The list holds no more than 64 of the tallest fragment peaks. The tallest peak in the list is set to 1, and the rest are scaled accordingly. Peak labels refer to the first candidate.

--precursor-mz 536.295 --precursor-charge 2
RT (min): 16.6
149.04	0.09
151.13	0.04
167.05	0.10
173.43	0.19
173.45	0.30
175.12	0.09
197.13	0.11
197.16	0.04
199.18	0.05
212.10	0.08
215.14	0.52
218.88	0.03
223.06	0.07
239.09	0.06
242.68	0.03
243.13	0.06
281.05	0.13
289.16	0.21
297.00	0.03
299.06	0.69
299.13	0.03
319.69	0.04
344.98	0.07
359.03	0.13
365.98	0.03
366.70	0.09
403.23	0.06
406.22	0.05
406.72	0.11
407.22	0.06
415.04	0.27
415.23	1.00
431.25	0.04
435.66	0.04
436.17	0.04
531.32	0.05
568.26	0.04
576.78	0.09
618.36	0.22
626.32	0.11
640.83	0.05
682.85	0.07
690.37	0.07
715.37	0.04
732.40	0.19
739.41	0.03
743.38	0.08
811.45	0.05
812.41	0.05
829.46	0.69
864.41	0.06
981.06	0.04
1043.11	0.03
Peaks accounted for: 175.12 -> y1 +R, 403.23 -> y3 +VE, 531.32 -> y4 +K, 618.36 -> y5 +S, 732.40 -> y6 +N, 366.70 -> y6^2, 829.46 -> y7 +P, 415.23 -> y7^2, 243.13 -> b2 +EI, 715.37 -> y6-NH3, 811.45 -> y7-H2O, 406.22 -> y7-H2O^2, 406.72 -> y7-NH3^2, 215.14 -> a2, 212.10 -> int PN
Potential peptides: {"EIPNSKVER": "firm, 99%"}
Monoisotopic mass: 1070.5720 Da
Share of listed intensity explained: 48%
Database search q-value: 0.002
From protein: Glycosyltransferase (CD630_02400, Q18CX6)
Taxon: Clostridioides difficile

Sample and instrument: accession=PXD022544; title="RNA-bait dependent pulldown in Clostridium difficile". Origin (species): Clostridioides difficile 630. Sample conditions: strain: 630; material: cell lysate; extract: RNA-bait pull-down eluate (streptavidin beads). The proteins were cleaved with trypsin. For these measurements the instrument was Orbitrap Fusion and fragmentation was done by HCD.